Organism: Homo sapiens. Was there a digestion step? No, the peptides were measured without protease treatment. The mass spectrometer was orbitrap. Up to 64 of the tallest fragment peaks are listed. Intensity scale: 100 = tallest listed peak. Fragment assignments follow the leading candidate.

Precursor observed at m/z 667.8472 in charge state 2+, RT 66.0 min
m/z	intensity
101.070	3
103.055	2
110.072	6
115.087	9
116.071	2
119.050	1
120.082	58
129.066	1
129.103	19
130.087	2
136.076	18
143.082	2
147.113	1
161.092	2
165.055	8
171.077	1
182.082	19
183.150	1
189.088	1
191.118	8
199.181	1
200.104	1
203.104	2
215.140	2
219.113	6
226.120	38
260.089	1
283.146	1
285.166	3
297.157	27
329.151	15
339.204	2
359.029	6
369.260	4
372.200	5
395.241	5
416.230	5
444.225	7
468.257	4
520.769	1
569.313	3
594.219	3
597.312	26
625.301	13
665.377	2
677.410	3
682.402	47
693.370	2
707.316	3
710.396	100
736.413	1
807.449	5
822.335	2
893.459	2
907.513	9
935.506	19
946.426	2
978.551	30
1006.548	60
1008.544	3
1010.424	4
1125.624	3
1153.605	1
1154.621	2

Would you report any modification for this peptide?
No modifications to list.

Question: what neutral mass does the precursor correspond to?
Using (m/z − 1.00728) × 2, the mass is 1333.680 Da.

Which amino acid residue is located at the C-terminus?
Residue: tyrosine (Y).

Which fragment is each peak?
182.082,y(1)
329.151,y(2)
625.301,y(5)
285.166,b(2)
372.200,b(3)
597.312,b(5)
710.396,b(6)
807.449,b(7)
935.506,b(8)
468.257,b(8)++
1006.548,b(9)
1153.605,b(10)
693.370,b(6)-NH3
569.313,a(5)
682.402,a(6)
907.513,a(8)
978.551,a(9)
1125.624,a(10)
191.118,internal AF-CO
200.104,internal QA
219.113,internal AF
226.120,internal PQ
297.157,internal PQA
339.204,internal PQL
444.225,internal PQAF
101.070,immonium Q
120.082,immonium F
136.076,immonium Y

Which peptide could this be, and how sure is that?
RQSPQLPQAFY
P(correct): 0.99

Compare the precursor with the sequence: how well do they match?
The calculated m/z comes out at 667.8462, for an error of +1.5 ppm.

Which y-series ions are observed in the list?
y1, y2 and y5.